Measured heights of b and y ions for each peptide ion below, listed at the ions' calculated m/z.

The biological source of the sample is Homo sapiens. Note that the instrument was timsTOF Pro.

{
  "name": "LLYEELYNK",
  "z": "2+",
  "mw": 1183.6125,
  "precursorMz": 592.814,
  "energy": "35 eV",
  "mass_to_charge": [261.1557, 424.2191, 519.2813, 537.3031, 648.3239, 666.3457, 761.4080, 795.3883, 958.4517, 1071.5356],
  "I": [66, 48, 52, 100, 33, 48, 43, 53, 65, 24],
  "ion": ["y2", "y3", "b4", "y4", "b5", "y5", "b6", "y6", "y7", "y8"]
}

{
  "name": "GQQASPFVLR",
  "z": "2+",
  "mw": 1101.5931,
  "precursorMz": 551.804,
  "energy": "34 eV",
  "mass_to_charge": [472.2150, 534.3398, 631.3926, 718.4246, 789.4617, 917.5203, 928.4887],
  "I": [65, 100, 78, 41, 100, 72, 78],
  "ion": ["b5", "y4", "y5", "y6", "y7", "y8", "b9"]
}

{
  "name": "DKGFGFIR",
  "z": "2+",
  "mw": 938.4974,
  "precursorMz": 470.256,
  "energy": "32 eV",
  "mass_to_charge": [244.1292, 301.1506, 435.2714, 492.2929, 639.3613, 696.3828, 824.4777],
  "I": [91, 100, 66, 69, 71, 75, 24],
  "ion": ["b2", "b3", "y3", "y4", "y5", "y6", "y7"]
}

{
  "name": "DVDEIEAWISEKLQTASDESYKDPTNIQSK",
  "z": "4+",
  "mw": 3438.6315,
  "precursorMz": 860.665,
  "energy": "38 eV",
  "mass_to_charge": [459.1722, 572.2562, 708.3381, 764.8801, 772.3359, 787.4308, 892.4209, 902.4578, 1012.9922, 1077.0397, 1185.0770],
  "I": [100, 58, 61, 77, 37, 61, 70, 49, 98, 88, 41],
  "ion": ["b4", "b5", "b12^2+", "b13^2+", "b7", "y7", "y16^2+", "y8", "y18^2+", "y19^2+", "y21^2+"]
}

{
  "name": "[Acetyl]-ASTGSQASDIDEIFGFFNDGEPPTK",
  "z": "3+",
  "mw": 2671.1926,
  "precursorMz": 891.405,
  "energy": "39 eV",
  "mass_to_charge": [359.1561, 442.2660, 574.2467, 576.2720, 645.2839, 678.3170, 732.3159, 847.3428, 857.4000, 1004.4683, 1151.5367, 1208.5582],
  "I": [9, 67, 88, 69, 100, 57, 50, 45, 20, 17, 65, 59],
  "ion": ["b4", "y4", "b6", "y10^2+", "b7", "y12^2+", "b8", "b9", "y8", "y9", "y10", "y11"]
}

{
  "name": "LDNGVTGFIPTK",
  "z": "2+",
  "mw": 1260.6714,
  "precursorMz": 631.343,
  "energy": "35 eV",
  "mass_to_charge": [345.2133, 657.3203, 662.3872, 763.4349, 804.3887, 919.5247],
  "I": [69, 100, 69, 77, 29, 47],
  "ion": ["y3", "b7", "y6", "y7", "b8", "y9"]
}

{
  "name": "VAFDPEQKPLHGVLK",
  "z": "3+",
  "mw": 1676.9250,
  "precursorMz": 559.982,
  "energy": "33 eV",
  "mass_to_charge": [333.7185, 416.2867, 510.3217, 623.3693, 680.8828, 754.4170, 763.4825, 789.9355, 891.5775, 1019.6360, 1148.6786],
  "I": [7, 91, 85, 83, 47, 51, 100, 72, 56, 20, 41],
  "ion": ["y6^2+", "y4", "y9^2+", "y11^2+", "y12^2+", "y13^2+", "y7", "y14^2+", "y8", "y9", "y10"]
}

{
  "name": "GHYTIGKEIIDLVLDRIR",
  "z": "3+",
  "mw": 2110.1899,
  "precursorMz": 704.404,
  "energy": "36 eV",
  "mass_to_charge": [358.1510, 442.7874, 444.3041, 459.1987, 572.2827, 670.8641, 672.4152, 741.9537, 770.4645, 771.4835, 827.0065, 877.5303, 884.5676, 959.0620, 1112.6786, 1227.6368],
  "I": [51, 100, 24, 62, 69, 42, 88, 83, 94, 65, 79, 64, 35, 61, 15, 44],
  "ion": ["b3", "y7^2+", "y3", "b4", "b5", "b12^2+", "y5", "y12^2+", "y13^2+", "y6", "y14^2+", "y15^2+", "y7", "y16^2+", "y9", "b11"]
}